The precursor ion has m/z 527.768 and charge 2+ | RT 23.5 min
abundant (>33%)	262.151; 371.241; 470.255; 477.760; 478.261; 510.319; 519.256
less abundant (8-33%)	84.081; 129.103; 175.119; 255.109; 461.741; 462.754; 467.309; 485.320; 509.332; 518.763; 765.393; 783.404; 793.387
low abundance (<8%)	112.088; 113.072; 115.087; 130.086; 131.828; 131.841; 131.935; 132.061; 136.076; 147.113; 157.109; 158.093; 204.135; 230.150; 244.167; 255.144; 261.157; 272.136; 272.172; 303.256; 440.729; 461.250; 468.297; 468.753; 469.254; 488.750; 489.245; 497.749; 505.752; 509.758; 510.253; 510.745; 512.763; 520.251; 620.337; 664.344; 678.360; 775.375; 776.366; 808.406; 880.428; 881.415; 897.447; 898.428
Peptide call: DRYTKESR - firm
Modified residues: none
Calculated mass: 1053.5203 Da
Bonds covered: 6 of 7
Measured neutral mass: 1053.521 Da
Stretches of unproven order: T4-K5
Annotation: 84.08 imm K-NH3, 112.09 imm R-NH3, 136.08 imm Y, 157.11 y1-H2O, 158.09 y1-NH3, 175.12 y1, 230.15 int. TK, 255.11 b2-NH3, 262.15 y2, 272.14 b2, 461.25 y7-H2O++, 461.74 y7-NH3++, 470.26 y7++, 518.76 parent-H2O++, 519.26 parent-NH3++, 620.34 y5, 664.34 b5, 765.39 y6-H2O, 775.38 b6-H2O, 776.37 b6-NH3, 783.40 y6, 793.39 b6

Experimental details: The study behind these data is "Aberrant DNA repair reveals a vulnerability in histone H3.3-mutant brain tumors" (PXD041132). Biological source: Homo sapiens. Recorded for this sample: strain: U2OS; material: cells (histone gel bands from total extract). Digested with trypsin. Run on Q Exactive HF, fragmented with HCD.